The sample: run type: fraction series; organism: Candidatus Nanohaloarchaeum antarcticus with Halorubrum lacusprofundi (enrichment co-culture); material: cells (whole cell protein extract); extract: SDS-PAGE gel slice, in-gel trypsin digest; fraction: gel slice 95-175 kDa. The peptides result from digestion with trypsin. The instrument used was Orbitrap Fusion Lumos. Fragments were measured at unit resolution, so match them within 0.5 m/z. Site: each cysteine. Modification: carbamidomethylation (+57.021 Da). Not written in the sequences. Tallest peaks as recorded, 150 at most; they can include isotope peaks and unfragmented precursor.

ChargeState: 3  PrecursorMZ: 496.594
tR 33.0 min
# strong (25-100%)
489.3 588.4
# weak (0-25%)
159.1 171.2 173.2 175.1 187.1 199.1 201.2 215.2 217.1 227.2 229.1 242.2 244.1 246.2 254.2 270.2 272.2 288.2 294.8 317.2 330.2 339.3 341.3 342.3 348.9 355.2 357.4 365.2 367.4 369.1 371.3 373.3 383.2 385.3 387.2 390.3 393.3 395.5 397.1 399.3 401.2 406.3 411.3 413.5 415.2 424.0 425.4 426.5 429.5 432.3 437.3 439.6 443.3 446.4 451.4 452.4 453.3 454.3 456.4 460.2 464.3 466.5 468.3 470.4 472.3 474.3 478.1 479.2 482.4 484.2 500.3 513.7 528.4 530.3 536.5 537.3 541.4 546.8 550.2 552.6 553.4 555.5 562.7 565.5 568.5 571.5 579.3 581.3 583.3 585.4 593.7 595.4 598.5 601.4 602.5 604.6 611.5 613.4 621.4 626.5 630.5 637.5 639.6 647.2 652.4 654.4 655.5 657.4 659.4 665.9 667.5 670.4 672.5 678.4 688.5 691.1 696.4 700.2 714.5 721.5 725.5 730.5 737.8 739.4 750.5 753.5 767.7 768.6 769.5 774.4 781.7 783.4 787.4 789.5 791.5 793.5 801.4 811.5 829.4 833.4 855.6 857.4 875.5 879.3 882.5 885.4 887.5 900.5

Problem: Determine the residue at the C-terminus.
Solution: Arginine [R].

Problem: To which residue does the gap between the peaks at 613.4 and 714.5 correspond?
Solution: It works out to 101.1, which fits threonine (T) (residue mass 101.0).

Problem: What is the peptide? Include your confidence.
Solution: VEIGTLTDAVGDAAR (very strong, 99%)

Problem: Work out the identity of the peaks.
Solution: y1 175.1; y3 317.2; y4 432.3; y5 489.3; y6 588.4; y7 659.4; y8 774.4; y9 875.5; b2 229.1; b4 399.3; b5 500.3; b6 613.4; b7 714.5; b8 829.4; b9 900.5; b9-H2O 882.5